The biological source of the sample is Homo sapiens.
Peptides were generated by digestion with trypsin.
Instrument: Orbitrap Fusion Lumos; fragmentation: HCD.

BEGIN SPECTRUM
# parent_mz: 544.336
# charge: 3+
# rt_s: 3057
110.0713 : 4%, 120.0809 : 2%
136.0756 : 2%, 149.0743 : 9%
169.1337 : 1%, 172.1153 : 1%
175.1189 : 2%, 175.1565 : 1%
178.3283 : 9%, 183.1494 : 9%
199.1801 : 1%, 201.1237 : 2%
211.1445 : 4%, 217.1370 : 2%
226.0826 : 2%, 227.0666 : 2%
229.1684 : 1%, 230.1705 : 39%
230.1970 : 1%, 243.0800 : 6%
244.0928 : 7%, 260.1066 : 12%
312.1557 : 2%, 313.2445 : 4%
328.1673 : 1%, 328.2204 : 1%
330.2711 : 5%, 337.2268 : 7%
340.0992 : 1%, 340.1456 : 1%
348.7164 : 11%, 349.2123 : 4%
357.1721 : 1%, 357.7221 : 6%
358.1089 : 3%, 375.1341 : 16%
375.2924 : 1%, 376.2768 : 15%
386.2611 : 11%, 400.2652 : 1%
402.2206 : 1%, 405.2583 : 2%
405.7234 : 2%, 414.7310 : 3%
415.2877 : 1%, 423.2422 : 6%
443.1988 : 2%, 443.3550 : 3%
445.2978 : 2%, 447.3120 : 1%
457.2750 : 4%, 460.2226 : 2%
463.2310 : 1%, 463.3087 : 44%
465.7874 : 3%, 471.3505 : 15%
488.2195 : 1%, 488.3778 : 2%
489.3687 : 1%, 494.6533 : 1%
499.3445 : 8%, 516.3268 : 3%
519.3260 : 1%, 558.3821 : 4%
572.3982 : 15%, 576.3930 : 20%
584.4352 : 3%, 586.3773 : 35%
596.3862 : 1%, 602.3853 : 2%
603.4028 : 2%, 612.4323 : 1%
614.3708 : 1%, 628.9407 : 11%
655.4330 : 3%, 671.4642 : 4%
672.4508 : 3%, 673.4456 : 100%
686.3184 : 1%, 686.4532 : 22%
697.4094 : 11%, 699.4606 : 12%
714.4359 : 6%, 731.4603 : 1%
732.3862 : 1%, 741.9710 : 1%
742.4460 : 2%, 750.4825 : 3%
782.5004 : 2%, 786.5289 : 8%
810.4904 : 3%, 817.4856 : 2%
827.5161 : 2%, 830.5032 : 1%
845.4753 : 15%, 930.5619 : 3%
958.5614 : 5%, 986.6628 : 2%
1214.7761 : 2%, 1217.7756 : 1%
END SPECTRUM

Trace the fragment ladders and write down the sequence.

The precursor at m/z 544.336 with charge 3+ has a neutral mass of 1629.986 Da.

y series (read from the C-terminus; start 19.018, water plus a proton):
y1 376.2768: +357.2590 = K(+229.16)
y2 463.3087: +87.0319 = S
y3 576.3930: +113.0843 = L/I
y4 673.4456: +97.0526 = P
y5 786.5289: +113.0833 = L/I
Whole peptide (MH+) minus the last y ion: 844.46 = a gap, left open

b ions: N-terminus first, starting mass one proton (1.007):
b2 260.1066: +259.0993 = a gap that may be C(+57.02) + V, or M + Q (this step gives no order)
b3 375.1341: +115.0275 = D
b4 488.2195: +113.0854 = L/I
b5 845.4753: +357.2558 = K(+229.16)
b6 958.5614: +113.0861 = L/I

Putting the steps together: [259.0993]DLK(+229.16)LPLSK(+229.16). This is not a full sequence. L is written for L/I.

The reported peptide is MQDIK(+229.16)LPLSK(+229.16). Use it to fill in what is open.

259.0993 Da is MQ, whose residues add up to 259.099.
The whole peptide comes to 1629.989 Da, against 1629.986 measured.

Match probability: 0.99
Annotated peaks: 183.15 -> LP-28 internal; 201.12 -> LS internal; 211.14 -> LP internal; 230.17 -> tag ion; 243.08 -> b2-17; 244.09 -> QD internal; 260.11 -> b2; 328.22 -> y4-18(2+); 337.23 -> y4(2+); 358.11 -> b3-17; 375.13 -> b3; 376.28 -> y1; 414.73 -> b5-17(2+); 423.24 -> b5(2+); 443.36 -> IK(+229.16)-28 internal; 445.30 -> y2-18; 460.22 -> a4; 463.31 -> y2; 471.35 -> IK(+229.16) internal; 488.22 -> b4; 558.38 -> y3-18; 572.40 -> y6(2+); 576.39 -> y3; 584.44 -> IK(+229.16)L internal; 586.38 -> DIK(+229.16) internal; 628.94 -> y7(2+); 655.43 -> y4-18; 673.45 -> y4; 686.45 -> y8(2+); 699.46 -> DIK(+229.16)L internal; 714.44 -> QDIK(+229.16) internal; 741.97 -> y9-17(2+); 750.48 -> y9(2+); 786.53 -> y5; 817.49 -> a5; 845.48 -> b5; 930.56 -> a6; 958.56 -> b6